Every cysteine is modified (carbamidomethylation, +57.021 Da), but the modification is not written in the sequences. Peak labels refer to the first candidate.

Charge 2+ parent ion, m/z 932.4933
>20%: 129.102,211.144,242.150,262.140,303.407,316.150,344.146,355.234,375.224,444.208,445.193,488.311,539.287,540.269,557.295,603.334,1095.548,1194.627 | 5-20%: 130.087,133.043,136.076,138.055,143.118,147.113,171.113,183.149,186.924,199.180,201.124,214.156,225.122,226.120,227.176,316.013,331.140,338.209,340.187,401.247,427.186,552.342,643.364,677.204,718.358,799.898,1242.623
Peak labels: y1 (147.11); y2 (262.14); y3 (375.22); y4 (488.31); y5 (603.33); y6 (718.36); y9 (1095.55); y10 (1194.63); b3 (316.15); b4 (444.21); b5 (557.30); y1-H2O (129.10); y1-NH3 (130.09); b4-NH3 (427.19); b5-H2O (539.29); b5-NH3 (540.27); LL-CO internal (199.18); IQ-CO internal (214.16); LL internal (227.18); IQ internal (242.15); IDD internal (344.15); IQL internal (355.23); TIDD internal (445.19); Imm-Y (136.08)
Proposed sequence: SDIQLLVYTIDDLIDK
Conf.: 0.98
Other candidates: n/a
Modified residues: none
Formula: C84H138N18O29
Calculated monoisotopic mass: 1862.9877 Da
Backbone bonds with an ion: 11 of 15
Protein match: Palmitoyl-protein thioesterase ABHD10, mitochondrial (ABHD10, A0ABI7XEW4)
Residues: 354-369
Neutral mass: 1862.972 Da
Order not fixed by the main ion series: S1-I3, Y8-I10

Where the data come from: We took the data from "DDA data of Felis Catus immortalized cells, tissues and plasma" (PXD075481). The sample was taken from Felis catus. The sample: material: brain tissue; health: healthy. Proteolysis: trypsin. Fragmentation was carried out by HCD, with Q Exactive HF as the instrument.